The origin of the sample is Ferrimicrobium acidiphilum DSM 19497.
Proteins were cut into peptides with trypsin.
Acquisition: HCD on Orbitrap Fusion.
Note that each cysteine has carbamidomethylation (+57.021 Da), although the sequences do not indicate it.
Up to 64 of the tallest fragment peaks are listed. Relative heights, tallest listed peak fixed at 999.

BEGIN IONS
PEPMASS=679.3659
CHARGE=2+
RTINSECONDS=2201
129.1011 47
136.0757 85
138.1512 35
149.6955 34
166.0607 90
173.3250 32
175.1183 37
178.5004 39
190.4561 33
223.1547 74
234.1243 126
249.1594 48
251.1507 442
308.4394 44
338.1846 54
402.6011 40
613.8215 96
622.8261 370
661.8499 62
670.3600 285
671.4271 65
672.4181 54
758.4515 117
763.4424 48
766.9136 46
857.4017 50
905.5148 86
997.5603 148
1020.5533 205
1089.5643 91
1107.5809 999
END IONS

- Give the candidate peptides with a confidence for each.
  #1 LHSDFSGLVGGLR: 99%

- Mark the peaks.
  * 175.1183 = y1
* 671.4271 = y7
* 758.4515 = y8
* 905.5148 = y9
* 1020.5533 = y10
* 1107.5809 = y11
* 622.8261 = y12^2+
* 251.1507 = b2
* 338.1846 = b3
* 857.4017 = b8
* 1089.5643 = y11-H2O
* 613.8215 = y12-H2O^2+
* 223.1547 = a2
* 670.3600 = prec-H2O^2+